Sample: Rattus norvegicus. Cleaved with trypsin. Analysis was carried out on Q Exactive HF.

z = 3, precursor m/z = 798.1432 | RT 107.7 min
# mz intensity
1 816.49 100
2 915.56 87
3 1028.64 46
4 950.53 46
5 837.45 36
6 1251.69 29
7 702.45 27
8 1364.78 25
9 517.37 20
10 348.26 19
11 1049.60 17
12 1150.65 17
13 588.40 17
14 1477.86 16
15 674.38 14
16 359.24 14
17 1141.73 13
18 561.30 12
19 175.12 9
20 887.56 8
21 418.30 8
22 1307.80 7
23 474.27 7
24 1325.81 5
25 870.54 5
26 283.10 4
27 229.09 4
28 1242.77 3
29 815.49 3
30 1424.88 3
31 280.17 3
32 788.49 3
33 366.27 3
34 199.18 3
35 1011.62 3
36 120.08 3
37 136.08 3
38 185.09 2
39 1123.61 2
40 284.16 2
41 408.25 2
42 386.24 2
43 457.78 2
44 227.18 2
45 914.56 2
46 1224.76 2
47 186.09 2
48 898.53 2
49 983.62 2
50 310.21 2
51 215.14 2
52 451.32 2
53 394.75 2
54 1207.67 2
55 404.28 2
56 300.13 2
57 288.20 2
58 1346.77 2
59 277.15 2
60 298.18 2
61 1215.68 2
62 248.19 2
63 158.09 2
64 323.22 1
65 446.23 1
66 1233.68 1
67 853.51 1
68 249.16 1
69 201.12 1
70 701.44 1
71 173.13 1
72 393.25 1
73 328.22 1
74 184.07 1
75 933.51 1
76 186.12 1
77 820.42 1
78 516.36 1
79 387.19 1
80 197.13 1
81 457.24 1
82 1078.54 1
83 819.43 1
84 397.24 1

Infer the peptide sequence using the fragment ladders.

In neutral form, the 3+ precursor at m/z 798.1432 has a mass of 2391.408 Da.

Here is the y series, read from the C-terminus and starting from water plus a proton (19.018):
y1 175.12: +156.10 = R
y2 288.20: +113.08 = L/I
y3 359.24: +71.04 = A
y4 474.27: +115.03 = D
y5 561.30: +87.03 = S
y6 674.38: +113.08 = L/I
y7 837.45: +163.07 = Y
y8 950.53: +113.08 = L/I
y9 1049.60: +99.07 = V
y10 1150.65: +101.05 = T
y11 1251.69: +101.04 = T
y12 1364.78: +113.09 = L/I
y13 1477.86: +113.08 = L/I
MH+ exceeds the last y ion by 914.56, corresponding to a gap, not read here

Series: b; read from: N-terminus; start: a proton (1.007):
b1 418.30: +417.29 = L/I with the terminal +304.21
b2 517.37: +99.07 = V
b3 588.40: +71.03 = A
b4 702.45: +114.05 = N
b5 816.49: +114.04 = N
b6 915.56: +99.07 = V
b7 1028.64: +113.08 = L/I
b8 1141.73: +113.09 = L/I
b9 1242.77: +101.04 = T

[TMTpro]-LVANNVIITTVLYLSDALR matches; calculated mass 2391.406 Da. Telling L from I takes more than these masses.

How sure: 99%
Explained peaks:
- 175.12: y1
- 288.20: y2
- 359.24: y3
- 474.27: y4
- 561.30: y5
- 674.38: y6
- 837.45: y7
- 950.53: y8
- 1049.60: y9
- 1150.65: y10
- 1251.69: y11
- 1364.78: y12
- 1477.86: y13
- 418.30: b1
- 517.37: b2
- 588.40: b3
- 702.45: b4
- 816.49: b5
- 915.56: b6
- 1028.64: b7
- 1141.73: b8
- 1242.77: b9
- 158.09: y1-NH3
- 457.24: y4-NH3
- 819.43: y7-H2O
- 820.42: y7-NH3
- 933.51: y8-NH3
- 1233.68: y11-H2O
- 1346.77: y12-H2O
- 898.53: b6-NH3
- 1011.62: b7-NH3
- 1224.76: b9-H2O
- 1325.81: b10-H2O
- 1424.88: b11-H2O
- 788.49: a5
- 887.56: a6
- 173.13: internal TV-CO
- 186.09: internal AN
- 197.13: internal IT-H2O
- 199.18: internal II-CO
- 201.12: internal TV
- 215.14: internal IT
- 227.18: internal II
- 229.09: internal NN
- 249.16: internal LY-CO
- 277.15: internal LY
- 300.13: internal ANN
- 310.21: internal IIT-H2O
- 328.22: internal IIT
- 387.19: internal LSDA
- 136.08: Imm-Y